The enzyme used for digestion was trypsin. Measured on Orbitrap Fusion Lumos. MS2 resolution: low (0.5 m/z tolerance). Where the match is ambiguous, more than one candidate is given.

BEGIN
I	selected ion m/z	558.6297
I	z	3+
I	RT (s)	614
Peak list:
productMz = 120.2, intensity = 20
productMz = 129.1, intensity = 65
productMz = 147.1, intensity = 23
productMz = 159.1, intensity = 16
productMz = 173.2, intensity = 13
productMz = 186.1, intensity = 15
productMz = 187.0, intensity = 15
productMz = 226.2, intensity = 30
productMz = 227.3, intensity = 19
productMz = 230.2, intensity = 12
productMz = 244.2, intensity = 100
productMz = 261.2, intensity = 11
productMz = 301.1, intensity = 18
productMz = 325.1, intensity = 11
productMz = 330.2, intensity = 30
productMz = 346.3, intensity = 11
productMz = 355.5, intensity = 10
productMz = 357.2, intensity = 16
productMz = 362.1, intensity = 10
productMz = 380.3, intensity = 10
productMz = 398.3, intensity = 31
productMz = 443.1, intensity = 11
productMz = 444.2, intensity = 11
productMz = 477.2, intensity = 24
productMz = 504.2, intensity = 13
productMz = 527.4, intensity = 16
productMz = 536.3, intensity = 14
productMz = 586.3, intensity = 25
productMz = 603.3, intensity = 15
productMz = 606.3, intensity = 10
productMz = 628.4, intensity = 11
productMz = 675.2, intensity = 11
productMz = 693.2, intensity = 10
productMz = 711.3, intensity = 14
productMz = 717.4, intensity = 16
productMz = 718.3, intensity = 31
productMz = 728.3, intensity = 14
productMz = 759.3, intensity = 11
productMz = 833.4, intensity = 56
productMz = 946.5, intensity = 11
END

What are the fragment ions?
y2	244.2
y1-H2O	129.1
y7	833.4
y6	718.3
y2-H2O	226.2
b11++ or y5-NH3	586.3
y1	147.1
Imm-F	120.2
y3	357.2
b10-H2O++	527.4
y5	603.3
b7-NH3	711.3
b10++ or b5-H2O	536.3
b7	728.3
y4	504.2
y8	946.5

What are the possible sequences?
QEKPASSLDDVFLPK
Probability: 99%

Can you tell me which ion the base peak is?
The ion y2 gives the peak at m/z 244.2; it corresponds to the last 2 residues (PK), charge 1+.

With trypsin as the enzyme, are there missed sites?
None present.

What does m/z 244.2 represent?
Ion y2 is the peak at m/z 244.2: the last 2 residues (PK), charge 1+.